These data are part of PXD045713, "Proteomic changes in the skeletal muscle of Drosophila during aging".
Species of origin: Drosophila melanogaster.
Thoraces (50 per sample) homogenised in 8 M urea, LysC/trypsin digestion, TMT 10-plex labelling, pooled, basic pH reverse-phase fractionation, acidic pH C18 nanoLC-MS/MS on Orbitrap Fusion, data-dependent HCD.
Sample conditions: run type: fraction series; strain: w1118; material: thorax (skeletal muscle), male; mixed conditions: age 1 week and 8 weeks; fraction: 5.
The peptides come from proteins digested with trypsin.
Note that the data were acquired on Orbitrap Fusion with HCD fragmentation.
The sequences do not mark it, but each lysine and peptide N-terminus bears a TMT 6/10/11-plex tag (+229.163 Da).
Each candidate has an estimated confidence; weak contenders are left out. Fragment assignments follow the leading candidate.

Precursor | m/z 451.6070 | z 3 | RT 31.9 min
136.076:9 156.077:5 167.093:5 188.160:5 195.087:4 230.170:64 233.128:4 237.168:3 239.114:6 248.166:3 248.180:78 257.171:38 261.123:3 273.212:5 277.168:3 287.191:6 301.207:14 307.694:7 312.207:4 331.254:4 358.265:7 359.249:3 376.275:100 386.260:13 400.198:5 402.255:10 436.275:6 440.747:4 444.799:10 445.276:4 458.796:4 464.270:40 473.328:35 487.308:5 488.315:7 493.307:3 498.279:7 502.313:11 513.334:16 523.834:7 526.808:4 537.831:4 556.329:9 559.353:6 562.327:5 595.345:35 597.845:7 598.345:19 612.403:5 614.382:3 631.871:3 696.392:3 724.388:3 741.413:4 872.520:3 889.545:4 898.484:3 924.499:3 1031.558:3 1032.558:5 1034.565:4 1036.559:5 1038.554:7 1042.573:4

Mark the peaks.
136.08 is imm. Y | 230.17 is whole tag | 237.17 is y(2)^2 | 273.21 is a(1) | 301.21 is b(1) | 358.27 is y(1)-18 | 359.25 is y(1)-17 | 376.28 is y(1) | 436.28 is a(2) | 440.75 is b(5)^2 | 445.28 is y(5)^2 | 464.27 is b(2) | 473.33 is y(2) | 526.81 is y(6)^2 | 612.40 is y(3)-17 | 696.39 is a(4) | 724.39 is b(4) | 872.52 is y(5)-17 | 889.55 is y(5)

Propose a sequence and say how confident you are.
AYPYRPK
Reliability: fairly high, 95%
Competing matches: n/a

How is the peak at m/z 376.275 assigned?
That peak, m/z 376.275, is y(1): the last residue (K), charge 1+.